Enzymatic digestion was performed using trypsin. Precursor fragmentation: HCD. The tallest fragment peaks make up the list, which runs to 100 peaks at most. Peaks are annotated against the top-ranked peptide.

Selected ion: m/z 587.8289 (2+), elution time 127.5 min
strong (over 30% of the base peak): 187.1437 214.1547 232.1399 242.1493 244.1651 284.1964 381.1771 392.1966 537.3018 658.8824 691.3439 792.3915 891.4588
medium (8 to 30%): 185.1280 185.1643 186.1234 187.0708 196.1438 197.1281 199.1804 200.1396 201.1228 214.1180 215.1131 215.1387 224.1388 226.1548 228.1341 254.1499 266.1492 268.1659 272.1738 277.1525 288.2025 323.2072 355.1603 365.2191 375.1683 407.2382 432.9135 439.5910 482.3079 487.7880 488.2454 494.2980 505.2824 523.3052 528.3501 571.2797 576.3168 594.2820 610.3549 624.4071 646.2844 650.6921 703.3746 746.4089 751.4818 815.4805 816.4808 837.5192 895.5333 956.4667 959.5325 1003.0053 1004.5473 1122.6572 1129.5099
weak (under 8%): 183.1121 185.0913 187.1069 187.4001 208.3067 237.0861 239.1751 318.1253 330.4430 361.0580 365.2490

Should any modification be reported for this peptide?
No.

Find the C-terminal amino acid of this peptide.
That is lysine (K).

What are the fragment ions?
392.1966 → y3
505.2824 → y4
576.3168 → y5
691.3439 → y6
792.3915 → y7
891.4588 → y8
1004.5473 → y9
284.1964 → b3
375.1683 → y3-NH3

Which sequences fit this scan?
GLIVTDALNMK
Chance of being right: 0.99

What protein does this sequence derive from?
beta-N-acetylhexosaminidase (nagA, Q8KAN2), residues 286 to 296.

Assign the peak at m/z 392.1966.
m/z: 392.1966 | Ion: y3 | Description: the last 3 residues (NMK), charge 1+

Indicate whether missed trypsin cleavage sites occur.
Missed cleavages: none.

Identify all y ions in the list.
y3, y4, y5, y6, y7, y8 and y9.